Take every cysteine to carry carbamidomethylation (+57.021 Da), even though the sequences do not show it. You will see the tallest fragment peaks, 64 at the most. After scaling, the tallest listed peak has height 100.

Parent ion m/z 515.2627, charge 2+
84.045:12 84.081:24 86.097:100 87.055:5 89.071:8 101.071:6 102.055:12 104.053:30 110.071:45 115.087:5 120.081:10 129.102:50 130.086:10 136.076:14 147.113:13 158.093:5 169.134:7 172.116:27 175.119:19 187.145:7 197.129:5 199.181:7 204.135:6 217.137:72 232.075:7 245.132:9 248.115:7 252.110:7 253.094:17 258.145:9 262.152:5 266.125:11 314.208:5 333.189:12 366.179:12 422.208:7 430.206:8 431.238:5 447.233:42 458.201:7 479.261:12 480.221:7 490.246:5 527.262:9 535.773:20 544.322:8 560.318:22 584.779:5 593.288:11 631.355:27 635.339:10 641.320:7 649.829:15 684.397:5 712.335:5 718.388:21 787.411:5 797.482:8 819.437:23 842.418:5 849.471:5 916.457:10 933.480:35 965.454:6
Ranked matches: no reliable match
Neutral mass: 1028.511 Da

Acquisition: The sample originates from Borreliella burgdorferi. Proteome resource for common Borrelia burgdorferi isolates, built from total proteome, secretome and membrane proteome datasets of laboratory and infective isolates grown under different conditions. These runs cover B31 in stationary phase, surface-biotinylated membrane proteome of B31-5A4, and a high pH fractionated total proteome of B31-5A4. Conditions of this sample: run type: fraction series; strain: B31-5A4; extract: total proteome, high pH reversed-phase fractionation; fraction: fraction 4.